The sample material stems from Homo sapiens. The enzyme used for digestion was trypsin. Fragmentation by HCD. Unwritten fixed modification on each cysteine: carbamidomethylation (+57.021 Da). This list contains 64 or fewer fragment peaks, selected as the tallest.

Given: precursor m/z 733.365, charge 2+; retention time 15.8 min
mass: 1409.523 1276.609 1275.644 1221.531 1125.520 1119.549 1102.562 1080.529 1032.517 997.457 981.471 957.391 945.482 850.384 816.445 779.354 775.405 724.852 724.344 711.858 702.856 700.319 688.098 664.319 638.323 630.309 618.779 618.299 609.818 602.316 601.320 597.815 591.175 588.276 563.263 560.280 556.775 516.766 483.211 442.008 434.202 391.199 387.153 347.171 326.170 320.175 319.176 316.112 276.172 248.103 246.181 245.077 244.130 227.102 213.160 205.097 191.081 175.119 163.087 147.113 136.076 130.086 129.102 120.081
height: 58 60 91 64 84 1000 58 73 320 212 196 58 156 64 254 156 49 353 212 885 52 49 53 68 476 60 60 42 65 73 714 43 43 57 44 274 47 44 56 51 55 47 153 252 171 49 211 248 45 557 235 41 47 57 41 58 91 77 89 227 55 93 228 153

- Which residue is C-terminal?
  Lysine, symbol K.

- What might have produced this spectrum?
  [Carbamyl]-FGVSSESKPEEVK
Confidence: secure

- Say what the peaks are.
  147.113	y1
246.181	y2
601.320	y5
816.445	y7
945.482	y8
1032.517	y9
516.766	y9^2+
1119.549	y10
560.280	y10^2+
609.818	y11^2+
1275.644	y12
638.323	y12^2+
191.081	b1
248.103	b2
347.171	b3
434.202	b4
129.102	y1-H2O
130.086	y1-NH3
163.087	a1
319.176	a3
724.852	precursor-NH3^2+
227.102	internal-PE
244.130	internal-GVS
120.081	immonium F